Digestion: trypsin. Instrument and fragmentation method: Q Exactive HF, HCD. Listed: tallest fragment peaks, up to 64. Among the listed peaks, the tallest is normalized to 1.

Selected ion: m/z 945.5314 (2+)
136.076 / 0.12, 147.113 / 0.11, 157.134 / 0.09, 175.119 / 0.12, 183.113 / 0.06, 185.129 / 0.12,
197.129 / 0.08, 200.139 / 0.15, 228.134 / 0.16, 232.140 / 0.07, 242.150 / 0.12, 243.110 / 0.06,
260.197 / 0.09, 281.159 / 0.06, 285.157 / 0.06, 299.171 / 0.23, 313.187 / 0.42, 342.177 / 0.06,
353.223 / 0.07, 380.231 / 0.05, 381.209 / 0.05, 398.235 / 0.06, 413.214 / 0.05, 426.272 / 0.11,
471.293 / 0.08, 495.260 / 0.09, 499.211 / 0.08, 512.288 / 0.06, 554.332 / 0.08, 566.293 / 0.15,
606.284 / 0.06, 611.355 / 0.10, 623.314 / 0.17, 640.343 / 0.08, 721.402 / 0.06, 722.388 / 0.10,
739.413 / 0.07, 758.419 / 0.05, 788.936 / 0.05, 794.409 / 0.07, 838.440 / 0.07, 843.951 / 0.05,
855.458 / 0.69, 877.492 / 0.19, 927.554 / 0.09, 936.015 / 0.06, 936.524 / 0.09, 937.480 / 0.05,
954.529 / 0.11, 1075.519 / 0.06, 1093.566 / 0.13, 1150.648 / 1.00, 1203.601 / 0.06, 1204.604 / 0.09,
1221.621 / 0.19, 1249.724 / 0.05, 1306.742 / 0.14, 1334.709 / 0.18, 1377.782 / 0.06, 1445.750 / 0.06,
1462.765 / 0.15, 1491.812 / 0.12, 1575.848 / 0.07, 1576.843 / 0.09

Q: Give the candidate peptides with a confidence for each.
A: QVAVDAGVPVVPGTENPIK
Match probability: 0.90
Other possibilities: none

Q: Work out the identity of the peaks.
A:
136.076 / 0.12 [?], 147.113 / 0.11 [y1], 157.134 / 0.09 [?], 175.119 / 0.12 [?], 183.113 / 0.06 [?], 185.129 / 0.12 [?],
197.129 / 0.08 [internal VP], 200.139 / 0.15 [a2], 228.134 / 0.16 [b2], 232.140 / 0.07 [?], 242.150 / 0.12 [?], 243.110 / 0.06 [?],
260.197 / 0.09 [y2], 281.159 / 0.06 [b3-H2O], 285.157 / 0.06 [?], 299.171 / 0.23 [b3], 313.187 / 0.42 [?], 342.177 / 0.06 [?],
353.223 / 0.07 [?], 380.231 / 0.05 [b4-H2O], 381.209 / 0.05 [b4-NH3], 398.235 / 0.06 [b4], 413.214 / 0.05 [?], 426.272 / 0.11 [?],
471.293 / 0.08 [y4], 495.260 / 0.09 [b5-H2O], 499.211 / 0.08 [?], 512.288 / 0.06 [?], 554.332 / 0.08 [?], 566.293 / 0.15 [b6-H2O],
606.284 / 0.06 [?], 611.355 / 0.10 [?], 623.314 / 0.17 [b7-H2O], 640.343 / 0.08 [?], 721.402 / 0.06 [?], 722.388 / 0.10 [b8-H2O],
739.413 / 0.07 [?], 758.419 / 0.05 [?], 788.936 / 0.05 [?], 794.409 / 0.07 [?], 838.440 / 0.07 [y8-NH3], 843.951 / 0.05 [?],
855.458 / 0.69 [y8], 877.492 / 0.19 [?], 927.554 / 0.09 [?], 936.015 / 0.06 [?], 936.524 / 0.09 [b10], 937.480 / 0.05 [?],
954.529 / 0.11 [y9], 1075.519 / 0.06 [?], 1093.566 / 0.13 [?], 1150.648 / 1.00 [y11], 1203.601 / 0.06 [?], 1204.604 / 0.09 [?],
1221.621 / 0.19 [?], 1249.724 / 0.05 [y12], 1306.742 / 0.14 [y13], 1334.709 / 0.18 [?], 1377.782 / 0.06 [y14], 1445.750 / 0.06 [?],
1462.765 / 0.15 [?], 1491.812 / 0.12 [?], 1575.848 / 0.07 [?], 1576.843 / 0.09 [?]

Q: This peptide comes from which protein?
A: Pyruvate carboxylase (pdam_00006528, A0A3M6THW2, Pocillopora damicornis), residues 169 to 187.

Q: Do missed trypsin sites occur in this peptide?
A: It has none.